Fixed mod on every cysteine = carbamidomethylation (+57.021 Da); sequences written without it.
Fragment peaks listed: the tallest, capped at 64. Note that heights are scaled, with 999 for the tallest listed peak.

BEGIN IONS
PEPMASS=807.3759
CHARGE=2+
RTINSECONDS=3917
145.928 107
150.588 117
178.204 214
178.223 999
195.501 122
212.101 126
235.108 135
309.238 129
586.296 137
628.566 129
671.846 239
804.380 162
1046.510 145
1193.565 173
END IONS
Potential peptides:
1) DFSAFK[GG]DADNELK | good
Modifications: a diglycine remnant of ubiquitin on K6
Calculated mass: 1612.7369 Da
Mass error: +0.2 ppm
Explained intensity: 21%
Bond coverage: 3 of 12
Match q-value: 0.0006
Source protein: Metal transporter CNNM4 (CNNM4, Q6P4Q7)
Position in protein: 531-543
Organism: Homo sapiens
Precursor neutral mass: 1612.737 Da
Order not shown by the fragments: D1-A4, D7-K13
Matched peaks: 804.380 -> y(7), 1046.510 -> y(8), 1193.565 -> y(9), 235.108 -> a(2)

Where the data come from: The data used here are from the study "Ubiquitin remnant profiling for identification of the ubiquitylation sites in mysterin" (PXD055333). Species of origin: Homo sapiens. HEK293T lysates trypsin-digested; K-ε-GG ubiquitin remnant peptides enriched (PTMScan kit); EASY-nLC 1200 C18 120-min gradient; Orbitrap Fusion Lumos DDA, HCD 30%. The protease here was trypsin. Spectra were acquired by HCD fragmentation; the instrument was Orbitrap Fusion Lumos.